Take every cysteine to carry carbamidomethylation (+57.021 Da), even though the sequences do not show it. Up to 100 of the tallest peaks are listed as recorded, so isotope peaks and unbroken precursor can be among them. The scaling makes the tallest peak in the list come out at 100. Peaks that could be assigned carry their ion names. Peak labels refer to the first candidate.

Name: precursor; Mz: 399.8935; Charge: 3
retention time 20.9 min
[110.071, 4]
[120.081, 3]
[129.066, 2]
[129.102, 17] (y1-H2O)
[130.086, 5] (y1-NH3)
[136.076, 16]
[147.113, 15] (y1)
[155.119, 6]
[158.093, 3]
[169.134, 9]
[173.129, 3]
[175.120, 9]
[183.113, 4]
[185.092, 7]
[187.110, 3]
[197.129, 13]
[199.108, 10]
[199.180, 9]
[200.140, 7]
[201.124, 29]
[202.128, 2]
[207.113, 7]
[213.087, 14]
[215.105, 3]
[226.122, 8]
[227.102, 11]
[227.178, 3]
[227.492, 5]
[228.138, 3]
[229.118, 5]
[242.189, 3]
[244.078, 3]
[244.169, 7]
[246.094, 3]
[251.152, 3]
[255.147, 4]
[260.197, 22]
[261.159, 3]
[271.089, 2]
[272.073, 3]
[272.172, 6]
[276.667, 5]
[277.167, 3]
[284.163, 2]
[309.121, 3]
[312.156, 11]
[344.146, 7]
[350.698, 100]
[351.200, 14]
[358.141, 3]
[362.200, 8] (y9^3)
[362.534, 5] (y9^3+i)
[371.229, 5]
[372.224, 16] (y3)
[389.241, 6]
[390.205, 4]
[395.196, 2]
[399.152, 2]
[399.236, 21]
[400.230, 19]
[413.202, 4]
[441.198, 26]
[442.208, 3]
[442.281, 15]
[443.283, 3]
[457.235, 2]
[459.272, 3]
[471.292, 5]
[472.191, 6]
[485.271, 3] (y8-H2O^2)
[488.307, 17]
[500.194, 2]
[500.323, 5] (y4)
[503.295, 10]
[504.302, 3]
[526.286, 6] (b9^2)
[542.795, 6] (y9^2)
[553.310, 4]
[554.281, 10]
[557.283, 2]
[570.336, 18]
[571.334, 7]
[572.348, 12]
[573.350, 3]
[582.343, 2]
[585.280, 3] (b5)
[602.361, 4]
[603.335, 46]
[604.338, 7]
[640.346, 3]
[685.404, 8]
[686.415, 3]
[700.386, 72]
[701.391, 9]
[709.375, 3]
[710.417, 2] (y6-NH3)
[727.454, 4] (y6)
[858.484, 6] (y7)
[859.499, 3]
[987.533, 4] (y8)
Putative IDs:
- LPEMNIKPQK (fairly confident, 90%)
Mods: none
Formula: C53H92N14O15S
Precursor mass error: -0.0 ppm
Explained intensity: 12%
Backbone bonds with an ion: 8 of 9
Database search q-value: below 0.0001
From protein: AHNAK nucleoprotein (AHNAK, A0A3Q1NE82)
Species: Bos taurus
Likely also present: VPDVELK (2+), giving b2 197.129, y2 260.197, b3 312.156, y3 389.241, y4 488.307, y5 603.335, y6 700.386

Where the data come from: Sample origin: Bos taurus. Recorded for this sample: strain: Holstein; material: rumen epithelium. The peptides result from digestion with trypsin. Mass spectrometer Q Exactive HF, fragmentation HCD.